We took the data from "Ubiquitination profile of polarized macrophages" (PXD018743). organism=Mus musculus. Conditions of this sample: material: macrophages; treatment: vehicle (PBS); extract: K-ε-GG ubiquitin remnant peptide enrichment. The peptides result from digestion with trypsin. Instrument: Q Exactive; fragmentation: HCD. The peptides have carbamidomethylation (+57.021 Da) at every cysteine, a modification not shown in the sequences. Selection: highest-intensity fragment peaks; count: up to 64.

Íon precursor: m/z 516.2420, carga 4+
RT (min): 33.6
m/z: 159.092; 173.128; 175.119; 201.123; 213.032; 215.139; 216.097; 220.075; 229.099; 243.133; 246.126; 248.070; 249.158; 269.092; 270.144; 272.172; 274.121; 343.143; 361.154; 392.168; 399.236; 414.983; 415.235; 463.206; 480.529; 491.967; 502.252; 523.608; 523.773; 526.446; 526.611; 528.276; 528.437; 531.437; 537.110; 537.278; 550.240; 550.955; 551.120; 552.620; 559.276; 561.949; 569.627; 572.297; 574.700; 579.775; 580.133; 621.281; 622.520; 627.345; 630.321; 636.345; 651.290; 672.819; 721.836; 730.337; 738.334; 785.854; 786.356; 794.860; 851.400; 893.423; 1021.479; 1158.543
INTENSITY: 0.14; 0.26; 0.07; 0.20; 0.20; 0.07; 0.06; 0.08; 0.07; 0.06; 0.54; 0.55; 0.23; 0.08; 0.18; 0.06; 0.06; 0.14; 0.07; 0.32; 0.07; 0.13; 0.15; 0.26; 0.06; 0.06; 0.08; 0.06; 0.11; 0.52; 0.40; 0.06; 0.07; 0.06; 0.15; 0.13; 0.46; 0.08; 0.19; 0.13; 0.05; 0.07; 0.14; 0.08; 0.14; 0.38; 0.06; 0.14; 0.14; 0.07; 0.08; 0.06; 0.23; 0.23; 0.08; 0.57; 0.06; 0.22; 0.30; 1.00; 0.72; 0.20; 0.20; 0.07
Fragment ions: 175.12 [y1 +R] | 392.17 [y3 +GC] | 463.21 [y4 +A] | 550.24 [y5 +S] | 651.29 [y6 +T] | 893.42 [y7 +K(gg)] | 1021.48 [y8 +Q] | 1158.54 [y9 +H] | 579.78 [y9++] | 672.82 [y11++ +SV] | 730.34 [y12++ +D] | 794.86 [y13++ +E] | 851.40 [y14++ +L] | 621.28 [y15+++ +C] | 201.12 [b2 +IS] | 361.15 [b3 +C] | 785.85 [y13-H2O++] | 343.14 [b3-H2O] | 173.13 [a2] | 215.14 [internal-LE-CO] | 216.10 [internal-SAG] | 220.08 [internal-SC-CO] | 243.13 [internal-LE] | 246.13 [internal-CL-CO] | 248.07 [internal-SC] | 274.12 [internal-CL] | 786.36 [y13-H2O++ M+1]
Matches:
- ISCLEDSVHQK(gg)TSAGCR (0.99)
Formula: C81H136N28O31S2 | Calculated mass: 2060.9368 Da | Error: +1.0 ppm | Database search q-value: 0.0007 | From protein: E3 ubiquitin-protein ligase RNF213 (Rnf213, E9Q555) | Protein's organism: Mus musculus | Precursor neutral mass: 2060.939 Da | Order taken from the database: I1-S2, S7-V8, G15-C16